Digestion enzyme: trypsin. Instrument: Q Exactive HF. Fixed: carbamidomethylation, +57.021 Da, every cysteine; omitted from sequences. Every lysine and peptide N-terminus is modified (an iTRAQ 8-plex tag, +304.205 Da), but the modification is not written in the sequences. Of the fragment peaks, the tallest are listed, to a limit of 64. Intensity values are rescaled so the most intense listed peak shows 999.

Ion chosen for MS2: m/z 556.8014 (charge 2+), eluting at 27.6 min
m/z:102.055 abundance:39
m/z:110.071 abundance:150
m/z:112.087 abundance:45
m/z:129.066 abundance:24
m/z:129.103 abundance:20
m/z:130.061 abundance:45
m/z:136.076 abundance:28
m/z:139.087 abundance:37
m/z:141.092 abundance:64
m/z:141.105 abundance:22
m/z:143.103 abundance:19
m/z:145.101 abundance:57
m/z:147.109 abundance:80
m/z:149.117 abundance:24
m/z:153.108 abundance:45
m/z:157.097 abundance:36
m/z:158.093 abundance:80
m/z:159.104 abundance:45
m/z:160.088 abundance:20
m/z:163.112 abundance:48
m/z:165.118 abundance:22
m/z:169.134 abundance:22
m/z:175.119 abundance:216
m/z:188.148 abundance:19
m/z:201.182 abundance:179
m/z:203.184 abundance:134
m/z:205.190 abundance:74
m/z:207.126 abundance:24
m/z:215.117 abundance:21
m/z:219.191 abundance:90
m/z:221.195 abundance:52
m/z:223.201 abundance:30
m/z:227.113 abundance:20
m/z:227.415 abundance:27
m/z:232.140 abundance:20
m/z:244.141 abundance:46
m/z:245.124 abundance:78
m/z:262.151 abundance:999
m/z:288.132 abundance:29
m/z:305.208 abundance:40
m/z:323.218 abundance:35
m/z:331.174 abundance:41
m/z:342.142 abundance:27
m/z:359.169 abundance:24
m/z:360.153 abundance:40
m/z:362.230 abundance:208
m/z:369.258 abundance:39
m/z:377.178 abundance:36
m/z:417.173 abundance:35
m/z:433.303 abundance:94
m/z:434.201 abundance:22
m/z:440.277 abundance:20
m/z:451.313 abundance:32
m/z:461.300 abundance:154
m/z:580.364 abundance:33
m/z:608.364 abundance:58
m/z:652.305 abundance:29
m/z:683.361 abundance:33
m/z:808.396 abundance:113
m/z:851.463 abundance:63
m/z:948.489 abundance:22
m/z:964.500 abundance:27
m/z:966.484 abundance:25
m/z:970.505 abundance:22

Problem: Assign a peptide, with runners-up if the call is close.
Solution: GVFAGN(deam)SR (almost certain, 99%)

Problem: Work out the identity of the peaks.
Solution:
175.119 y(1)
262.151 y(2)
377.178 y(3)
434.201 y(4)
652.305 y(6)
362.230 b(1)
461.300 b(2)
608.364 b(3)
851.463 b(6)
158.093 y(1)-NH3
244.141 y(2)-H2O
245.124 y(2)-NH3
359.169 y(3)-H2O
360.153 y(3)-NH3
417.173 y(4)-NH3
433.303 a(2)
129.066 internal AG
112.087 R-NH3 immonium

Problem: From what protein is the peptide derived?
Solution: Protoporphyrinogen oxidase (PPOX, A0A452DW15), residues 169 to 176; it is shared, with other genes numbering 1.

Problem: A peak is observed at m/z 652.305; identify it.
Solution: You are looking at y(6) at m/z 652.305, which corresponds to the last 6 residues (FAGNSR), charge 1+.

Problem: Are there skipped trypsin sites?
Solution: None.